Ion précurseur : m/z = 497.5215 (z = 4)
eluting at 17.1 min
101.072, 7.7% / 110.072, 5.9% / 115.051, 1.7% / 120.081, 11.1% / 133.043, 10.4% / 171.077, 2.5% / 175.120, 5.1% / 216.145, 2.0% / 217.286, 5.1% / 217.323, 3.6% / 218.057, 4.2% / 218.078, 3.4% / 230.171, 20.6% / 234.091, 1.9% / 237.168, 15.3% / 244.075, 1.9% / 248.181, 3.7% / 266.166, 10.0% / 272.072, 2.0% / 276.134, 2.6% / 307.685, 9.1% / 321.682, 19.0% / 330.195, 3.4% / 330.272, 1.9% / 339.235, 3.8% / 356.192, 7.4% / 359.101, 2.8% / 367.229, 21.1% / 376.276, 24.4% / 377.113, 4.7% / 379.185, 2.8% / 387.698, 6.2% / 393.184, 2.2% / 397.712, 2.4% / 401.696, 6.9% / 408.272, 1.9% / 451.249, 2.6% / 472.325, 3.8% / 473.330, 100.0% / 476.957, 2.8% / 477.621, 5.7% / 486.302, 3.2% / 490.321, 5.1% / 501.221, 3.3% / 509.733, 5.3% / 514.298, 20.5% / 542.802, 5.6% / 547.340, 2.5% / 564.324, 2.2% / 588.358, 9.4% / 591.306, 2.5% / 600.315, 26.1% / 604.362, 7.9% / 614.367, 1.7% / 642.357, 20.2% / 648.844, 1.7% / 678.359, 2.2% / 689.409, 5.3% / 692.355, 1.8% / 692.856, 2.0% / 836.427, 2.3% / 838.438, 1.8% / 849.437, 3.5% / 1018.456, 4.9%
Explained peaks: 376.276 y1, 490.321 y2, 547.340 y3, 604.362 y4, 542.802 b8^2, 600.315 b9^2, 648.844 b10^2, 692.355 b11^2, 591.306 b9-H2O^2, 230.171 whole tag, 692.856 b11^2 isotope
Proposed sequence: (+229.16)-ITRPGNTDDPSGGNK(+229.16)
Confidence: 0.99
Alternatives: none
PTMs: a TMT 6/10/11-plex tag on the N-terminus and a TMT 6/10/11-plex tag on K15
Elemental formula: C77[13C]8H141N23[15N]2O29
Error: +1.6 ppm
Intensity explained: 20%
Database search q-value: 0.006
Stretches of unproven order: I1-D8
Further peaks fit a co-eluting peptide: (+229.16)-HFQC(+57.02)TDPK(+229.16) (3+, m/z 497.60): 473.330 y2, 514.298 b2, 588.358 y3, 642.357 b3, 849.437 y5, 1018.456 b6

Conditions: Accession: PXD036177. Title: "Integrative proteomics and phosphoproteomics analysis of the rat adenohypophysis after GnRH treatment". Organism(s): Rattus norvegicus. enzyme=trypsin. MS instrument: Q Exactive HF | fragmentation: HCD.